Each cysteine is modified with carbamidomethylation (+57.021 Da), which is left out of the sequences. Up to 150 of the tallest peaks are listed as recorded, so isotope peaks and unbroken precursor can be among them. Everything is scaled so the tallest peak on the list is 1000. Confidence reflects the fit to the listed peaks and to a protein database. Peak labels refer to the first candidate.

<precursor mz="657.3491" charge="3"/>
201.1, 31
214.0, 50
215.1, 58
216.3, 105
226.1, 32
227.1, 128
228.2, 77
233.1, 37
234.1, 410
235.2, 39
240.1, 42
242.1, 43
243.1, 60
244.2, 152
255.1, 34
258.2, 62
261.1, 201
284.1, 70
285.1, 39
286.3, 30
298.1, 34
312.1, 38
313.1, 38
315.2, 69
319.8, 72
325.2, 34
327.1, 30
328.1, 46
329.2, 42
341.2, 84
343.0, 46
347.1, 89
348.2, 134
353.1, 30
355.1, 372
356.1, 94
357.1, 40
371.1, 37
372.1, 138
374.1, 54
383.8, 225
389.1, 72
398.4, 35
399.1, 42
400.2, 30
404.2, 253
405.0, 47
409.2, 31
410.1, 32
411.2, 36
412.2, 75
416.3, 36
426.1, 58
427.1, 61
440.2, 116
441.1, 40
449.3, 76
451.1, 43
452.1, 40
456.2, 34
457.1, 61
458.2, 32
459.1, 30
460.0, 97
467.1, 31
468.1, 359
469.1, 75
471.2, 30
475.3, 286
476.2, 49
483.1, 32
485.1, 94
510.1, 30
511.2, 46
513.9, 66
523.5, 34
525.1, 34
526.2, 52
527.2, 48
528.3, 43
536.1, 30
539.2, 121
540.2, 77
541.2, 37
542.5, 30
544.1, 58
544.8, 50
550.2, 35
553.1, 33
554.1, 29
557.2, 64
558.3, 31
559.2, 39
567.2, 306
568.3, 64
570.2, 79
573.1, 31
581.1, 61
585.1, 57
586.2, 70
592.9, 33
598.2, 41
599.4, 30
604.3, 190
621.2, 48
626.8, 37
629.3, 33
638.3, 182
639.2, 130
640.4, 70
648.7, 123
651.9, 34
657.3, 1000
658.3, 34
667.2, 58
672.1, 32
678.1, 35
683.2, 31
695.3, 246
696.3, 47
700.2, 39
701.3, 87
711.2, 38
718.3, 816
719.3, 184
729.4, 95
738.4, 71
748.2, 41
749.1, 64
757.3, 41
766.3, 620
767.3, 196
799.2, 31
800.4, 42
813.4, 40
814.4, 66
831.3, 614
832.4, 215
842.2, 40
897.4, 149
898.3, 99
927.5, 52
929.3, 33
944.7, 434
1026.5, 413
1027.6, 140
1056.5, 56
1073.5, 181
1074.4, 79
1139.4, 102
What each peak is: 234.1 y2+; 347.1 y3+; 404.2 y4+; 475.3 y5+; 604.3 y6+; 718.3 y7+; 831.3 y8+; 1073.5 y10+; 227.1 b2+; 355.1 b3+; 468.1 b4+; 567.2 b5+; 695.3 b7+; 766.3 b8+; 897.4 b9+; 449.3 b9++; 1026.5 b10+; 513.9 b10++; 1139.4 b11+; 570.2 b11++; 701.3 y7-NH3+; 813.4 y8-H2O+; 814.4 y8-NH3+; 327.1 a3+; 440.2 a4+ or b9-H2O++; 638.3 b6+ or y12++; 356.1 b3+ 13C; 405.0 y4+ 13C; 469.1 b4+ 13C; 476.2 y5+ 13C; 568.3 b5+ 13C; 696.3 b7+ 13C; 719.3 y7+ 13C; 767.3 b8+ 13C; 832.4 y8+ 13C; 898.3 b9+ 13C; 1027.6 b10+ 13C; 1074.4 y10+ 13C
Candidate: PEQIVAGAMELLNEAGISK, probability 99%
Theoretical neutral mass: 1969.0190 Da | Intensity explained: 51% | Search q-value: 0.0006 | From protein: Iron uptake system component EfeM (efeM, P39596) | Measured neutral mass: 1969.025 Da | Specificity: one end was not made by the enzyme

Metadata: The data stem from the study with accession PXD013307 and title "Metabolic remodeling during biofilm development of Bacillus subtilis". Species of origin: Bacillus subtilis subsp. subtilis NCIB 3610 = ATCC 6051 = DSM 10. Recorded for this sample: strain: NCIB 3610; material: pellicle biofilm cells; time: 28 h. Digestion: trypsin. Fragmentation technique: HCD. Fragment tolerance: 0.5 m/z.